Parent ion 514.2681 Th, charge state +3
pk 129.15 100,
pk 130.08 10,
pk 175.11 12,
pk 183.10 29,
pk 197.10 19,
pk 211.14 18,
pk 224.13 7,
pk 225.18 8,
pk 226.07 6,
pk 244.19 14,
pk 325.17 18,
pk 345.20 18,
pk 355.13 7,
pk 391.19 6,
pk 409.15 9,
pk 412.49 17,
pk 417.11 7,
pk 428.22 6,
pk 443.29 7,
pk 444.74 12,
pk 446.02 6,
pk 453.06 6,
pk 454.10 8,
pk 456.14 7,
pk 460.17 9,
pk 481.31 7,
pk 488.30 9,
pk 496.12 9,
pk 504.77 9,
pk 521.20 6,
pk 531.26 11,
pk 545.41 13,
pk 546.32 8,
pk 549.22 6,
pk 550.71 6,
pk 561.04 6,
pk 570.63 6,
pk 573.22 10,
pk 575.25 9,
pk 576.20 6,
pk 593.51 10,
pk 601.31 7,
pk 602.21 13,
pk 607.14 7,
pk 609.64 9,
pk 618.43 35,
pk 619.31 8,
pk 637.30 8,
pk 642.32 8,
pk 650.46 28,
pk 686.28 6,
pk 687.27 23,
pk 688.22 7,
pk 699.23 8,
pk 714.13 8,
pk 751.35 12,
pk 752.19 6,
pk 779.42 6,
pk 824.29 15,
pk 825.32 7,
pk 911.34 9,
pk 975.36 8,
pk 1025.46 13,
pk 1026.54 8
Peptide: KIPLNSHNLDM(+15.99)SR (high)
PTMs: oxidation on M11
Calculated mass: 1539.7828 Da
Error: -0.2 ppm
Matched intensity: 22%
Species: Rattus norvegicus
Precursor neutral mass: 1539.782 Da
Order not shown by the fragments: K1-I2, L9-D10, M11-S12
Annotated peaks:
pk 129.15 100 none,
pk 130.08 10 none,
pk 175.11 12 y(1),
pk 183.10 29 none,
pk 197.10 19 none,
pk 211.14 18 none,
pk 224.13 7 b(2)-H2O,
pk 225.18 8 b(2)-NH3,
pk 226.07 6 none,
pk 244.19 14 y(2)-H2O,
pk 325.17 18 none,
pk 345.20 18 none,
pk 355.13 7 none,
pk 391.19 6 y(3)-H2O,
pk 409.15 9 y(3),
pk 412.49 17 none,
pk 417.11 7 none,
pk 428.22 6 none,
pk 443.29 7 none,
pk 444.74 12 y(7) 2+,
pk 446.02 6 none,
pk 453.06 6 none,
pk 454.10 8 none,
pk 456.14 7 none,
pk 460.17 9 none,
pk 481.31 7 none,
pk 488.30 9 y(8) 2+,
pk 496.12 9 none,
pk 504.77 9 none,
pk 521.20 6 none,
pk 531.26 11 none,
pk 545.41 13 y(9) 2+,
pk 546.32 8 none,
pk 549.22 6 none,
pk 550.71 6 none,
pk 561.04 6 none,
pk 570.63 6 none,
pk 573.22 10 none,
pk 575.25 9 none,
pk 576.20 6 none,
pk 593.51 10 none,
pk 601.31 7 none,
pk 602.21 13 y(10) 2+,
pk 607.14 7 none,
pk 609.64 9 none,
pk 618.43 35 none,
pk 619.31 8 none,
pk 637.30 8 y(5),
pk 642.32 8 none,
pk 650.46 28 y(11) 2+,
pk 686.28 6 none,
pk 687.27 23 none,
pk 688.22 7 none,
pk 699.23 8 none,
pk 714.13 8 none,
pk 751.35 12 y(6),
pk 752.19 6 y(6) M+1,
pk 779.42 6 none,
pk 824.29 15 none,
pk 825.32 7 none,
pk 911.34 9 none,
pk 975.36 8 y(8),
pk 1025.46 13 none,
pk 1026.54 8 none

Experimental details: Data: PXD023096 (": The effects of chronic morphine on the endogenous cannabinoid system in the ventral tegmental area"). Taxonomy: Rattus norvegicus. Experimental condition: strain: Sprague Dawley; material: ventral tegmental area tissue; extract: RIPA lysate, SDS-PAGE in-gel trypsin digest. The instrument used was Orbitrap Fusion Lumos. Fragment tolerance: 0.5 m/z.